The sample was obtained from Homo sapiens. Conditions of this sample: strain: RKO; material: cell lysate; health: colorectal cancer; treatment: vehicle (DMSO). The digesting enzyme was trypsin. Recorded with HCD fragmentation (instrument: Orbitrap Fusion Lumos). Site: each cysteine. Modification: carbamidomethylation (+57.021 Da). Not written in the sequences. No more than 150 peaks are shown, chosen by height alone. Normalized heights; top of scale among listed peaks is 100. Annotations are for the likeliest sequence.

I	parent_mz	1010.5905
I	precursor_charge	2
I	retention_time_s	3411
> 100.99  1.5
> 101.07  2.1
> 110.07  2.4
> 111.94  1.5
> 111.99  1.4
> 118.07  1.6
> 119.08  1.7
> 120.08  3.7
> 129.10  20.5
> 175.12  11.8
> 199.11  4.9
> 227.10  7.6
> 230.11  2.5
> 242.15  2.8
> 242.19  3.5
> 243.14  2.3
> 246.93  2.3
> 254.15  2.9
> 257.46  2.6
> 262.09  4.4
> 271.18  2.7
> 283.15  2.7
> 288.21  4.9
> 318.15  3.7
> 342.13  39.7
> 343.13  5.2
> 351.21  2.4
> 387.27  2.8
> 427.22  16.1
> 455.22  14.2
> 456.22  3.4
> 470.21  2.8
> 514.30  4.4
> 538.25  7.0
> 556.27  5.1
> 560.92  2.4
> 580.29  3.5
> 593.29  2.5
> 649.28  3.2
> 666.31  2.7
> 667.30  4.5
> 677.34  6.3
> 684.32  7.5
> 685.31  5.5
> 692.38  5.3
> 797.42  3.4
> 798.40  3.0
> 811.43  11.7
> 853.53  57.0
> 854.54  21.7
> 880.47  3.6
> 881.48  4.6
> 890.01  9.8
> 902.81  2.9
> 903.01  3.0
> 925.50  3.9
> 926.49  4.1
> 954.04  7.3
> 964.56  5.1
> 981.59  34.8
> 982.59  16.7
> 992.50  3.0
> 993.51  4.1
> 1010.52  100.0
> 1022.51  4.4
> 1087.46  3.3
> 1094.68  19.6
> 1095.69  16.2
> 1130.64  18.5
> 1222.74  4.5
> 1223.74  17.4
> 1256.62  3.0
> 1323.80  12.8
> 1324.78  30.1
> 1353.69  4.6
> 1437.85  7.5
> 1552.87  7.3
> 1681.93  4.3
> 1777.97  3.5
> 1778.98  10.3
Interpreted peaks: 175.12 [y1]; 288.21 [y2]; 387.27 [y3]; 853.53 [y7]; 981.59 [y8]; 1094.68 [y9]; 1324.78 [y11]; 1437.85 [y12]; 1552.87 [y13]; 1681.93 [y14]; 1778.98 [y15]; 954.04 [y16++]; 242.19 [b2]; 926.49 [b8]; 271.18 [y2-NH3]; 964.56 [y8-NH3]; 881.48 [y15-NH3++]; 342.13 [int. PED]; 455.22 [int. PEDI]; 556.27 [int. PEDIT]; 685.31 [int. PEDITQ(+0.98)]; 101.07 [immonium Q]; 343.13 [int. PED isotope]; 456.22 [int. PEDI isotope]; 854.54 [y7 isotope]; 982.59 [y8 isotope]; 1095.69 [y9 isotope]
Matches:
#1 LKPEDITQ(+0.98)IQPQQLVLR [65%]
Precursor neutral mass: 2019.166 Da